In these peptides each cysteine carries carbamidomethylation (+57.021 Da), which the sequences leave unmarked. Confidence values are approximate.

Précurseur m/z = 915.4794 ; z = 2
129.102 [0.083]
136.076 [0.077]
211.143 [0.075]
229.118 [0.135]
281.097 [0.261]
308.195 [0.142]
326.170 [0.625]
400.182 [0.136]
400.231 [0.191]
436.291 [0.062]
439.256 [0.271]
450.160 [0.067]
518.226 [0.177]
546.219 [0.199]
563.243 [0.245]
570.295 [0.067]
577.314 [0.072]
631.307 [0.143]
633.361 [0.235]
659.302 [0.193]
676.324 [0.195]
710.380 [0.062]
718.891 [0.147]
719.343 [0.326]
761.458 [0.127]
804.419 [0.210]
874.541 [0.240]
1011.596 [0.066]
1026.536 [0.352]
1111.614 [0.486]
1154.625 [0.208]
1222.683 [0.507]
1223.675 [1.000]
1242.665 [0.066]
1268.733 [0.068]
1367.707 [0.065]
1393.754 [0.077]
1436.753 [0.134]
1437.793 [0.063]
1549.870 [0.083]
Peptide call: LDGNYLKPPIPLDLMM (very high, 99%)
Modified residues: none | Monoisotopic mass: 1828.9467 Da | Error: -1.3 ppm | Intensity explained: 63% | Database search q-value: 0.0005 | Observed mass: 1828.944 Da
Peak annotations: 136.08 (imm(Y)) | 211.14 (internal PI) | 229.12 (b(2)) | 281.10 (y(2)) | 308.20 (internal PPI) | 326.17 (internal PLD) | 400.18 (b(4)) | 436.29 (internal LKPP) | 439.26 (internal IPLD) | 450.16 (internal DGNY) | 546.22 (b(5)-NH3) | 563.24 (b(5)) | 570.30 (internal PLDLM) | 633.36 (internal PPIPLD) | 659.30 (b(6)-NH3) | 676.32 (b(6)) | 710.38 (b(13)-NH3++) | 718.89 (b(13)++) | 719.34 (y(6)) | 804.42 (b(7)) | 1026.54 (y(9)) | 1111.61 (b(10)) | 1154.63 (y(10)) | 1436.75 (b(13)) | 1549.87 (b(14))

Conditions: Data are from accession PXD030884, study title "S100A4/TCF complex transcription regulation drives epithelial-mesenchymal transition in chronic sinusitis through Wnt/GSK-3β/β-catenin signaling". The sample was taken from Homo sapiens. Protease for the digest: trypsin. The fragmentation method was HCD, and the measurements were made on Q Exactive HF.